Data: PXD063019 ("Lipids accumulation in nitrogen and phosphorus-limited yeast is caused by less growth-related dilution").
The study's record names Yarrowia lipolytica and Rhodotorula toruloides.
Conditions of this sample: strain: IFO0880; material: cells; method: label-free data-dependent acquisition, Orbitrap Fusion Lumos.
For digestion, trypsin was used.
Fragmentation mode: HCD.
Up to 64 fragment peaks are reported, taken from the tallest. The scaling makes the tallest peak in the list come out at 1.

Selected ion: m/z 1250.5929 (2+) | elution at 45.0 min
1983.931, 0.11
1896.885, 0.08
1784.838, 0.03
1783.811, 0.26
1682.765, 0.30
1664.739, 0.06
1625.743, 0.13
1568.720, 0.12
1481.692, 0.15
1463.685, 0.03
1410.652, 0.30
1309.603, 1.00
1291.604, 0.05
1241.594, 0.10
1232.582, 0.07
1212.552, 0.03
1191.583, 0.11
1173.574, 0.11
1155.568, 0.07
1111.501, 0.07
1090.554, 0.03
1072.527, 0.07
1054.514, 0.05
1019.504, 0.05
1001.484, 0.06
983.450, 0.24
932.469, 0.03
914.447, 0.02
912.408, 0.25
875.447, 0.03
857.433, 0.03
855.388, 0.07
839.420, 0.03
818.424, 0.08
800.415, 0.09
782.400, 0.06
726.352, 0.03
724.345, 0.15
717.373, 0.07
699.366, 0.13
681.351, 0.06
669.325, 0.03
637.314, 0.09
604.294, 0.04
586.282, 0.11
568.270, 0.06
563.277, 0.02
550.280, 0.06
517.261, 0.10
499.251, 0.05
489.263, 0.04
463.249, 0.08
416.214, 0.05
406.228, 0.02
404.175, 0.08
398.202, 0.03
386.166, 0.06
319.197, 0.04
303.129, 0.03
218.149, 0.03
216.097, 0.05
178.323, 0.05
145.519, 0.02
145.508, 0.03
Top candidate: TSSQLSLTGGSATPTQAGMSSSGSTAK
Assignment confidence: confident
PTMs: none
Elemental formula: C99H170N30O43S
Precursor error: -1.9 ppm
Share of listed intensity explained: 89%
Bond coverage: 22 of 26
Protein match: Adenylate cyclase (FGENESH: predicted gene_3.471, A0A0K3C8T6)
Residues: 347-373
Taxon: Rhodotorula toruloides
Precursor neutral mass: 2499.171 Da
Peaks accounted for: {"y14": 1309.603, "y15": 1410.652, "y19": 1682.765, "y20": 1783.811, "y10": 912.408, "y11": 983.450, "y16": 1481.692, "y8": 724.345, "b7-H2O": 699.366, "y18": 1625.743, "y17": 1568.720, "b13-H2O": 1173.574, "b13": 1191.583, "b6-H2O": 586.282, "y22": 1983.931, "b5": 517.261, "precursor-H2O++": 1241.594, "b8-H2O": 800.415, "y7": 637.314, "y21": 1896.885, "y5": 463.249, "b4": 404.175, "b8": 818.424, "b12-H2O": 1072.527, "y9": 855.388, "y12": 1111.501, "b7": 717.373, "y6": 550.280, "b11-H2O": 1001.484, "b4-H2O": 386.166, "y19-H2O": 1664.739, "b11": 1019.504, "b5-H2O": 499.251, "int SSQL": 416.214, "y14-H2O": 1291.604, "int SQ": 216.097, "b6": 604.294, "a5": 489.263, "y3": 319.197, "b10": 932.469, "b9-H2O": 857.433, "y13": 1212.552, "y2": 218.149, "y16-H2O": 1463.685, "b9": 875.447, "int PTQA": 398.202, "int SSQ": 303.129, "y4": 406.228, "b10-H2O": 914.447}